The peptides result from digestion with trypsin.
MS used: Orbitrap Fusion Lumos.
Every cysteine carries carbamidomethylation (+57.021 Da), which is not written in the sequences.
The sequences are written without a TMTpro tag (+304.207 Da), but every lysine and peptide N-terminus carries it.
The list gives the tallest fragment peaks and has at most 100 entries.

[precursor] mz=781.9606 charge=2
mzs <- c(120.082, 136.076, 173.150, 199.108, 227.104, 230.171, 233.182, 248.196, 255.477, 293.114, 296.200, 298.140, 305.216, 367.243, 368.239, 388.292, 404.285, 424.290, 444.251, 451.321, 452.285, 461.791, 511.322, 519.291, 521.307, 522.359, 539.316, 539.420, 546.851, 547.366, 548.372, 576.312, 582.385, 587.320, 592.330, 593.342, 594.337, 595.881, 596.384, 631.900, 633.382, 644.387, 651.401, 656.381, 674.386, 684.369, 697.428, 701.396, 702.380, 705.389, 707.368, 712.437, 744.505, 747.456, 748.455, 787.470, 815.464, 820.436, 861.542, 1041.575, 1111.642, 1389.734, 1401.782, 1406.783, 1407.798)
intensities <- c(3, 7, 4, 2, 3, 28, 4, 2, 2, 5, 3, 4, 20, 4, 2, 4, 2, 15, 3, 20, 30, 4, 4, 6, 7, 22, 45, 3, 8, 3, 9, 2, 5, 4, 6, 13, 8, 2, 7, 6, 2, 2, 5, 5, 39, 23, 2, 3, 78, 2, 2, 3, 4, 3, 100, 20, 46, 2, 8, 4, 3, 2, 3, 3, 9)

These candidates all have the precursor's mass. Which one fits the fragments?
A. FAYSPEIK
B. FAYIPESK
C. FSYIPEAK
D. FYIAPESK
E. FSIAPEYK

Choice C (FSYIPEAK). Compare the matched b and y ions: 3 for A, 3 for B, 10 for C, 3 for D and 4 for E.

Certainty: 0.99
Identified fragments:
120.082  Imm-F
136.076  Imm-Y
199.108  int(PE-CO)
227.104  int(PE)
298.140  int(PEA)
305.216  whole tag
424.290  a_1
451.321  y_1
452.285  b_1
511.322  a_2
521.307  b_2-H2O
522.359  y_2
539.316  b_2
651.401  y_3
674.386  a_3
684.369  b_3-H2O
702.380  b_3
748.455  y_4
787.470  a_4
815.464  b_4
861.542  y_5
1111.642  y_7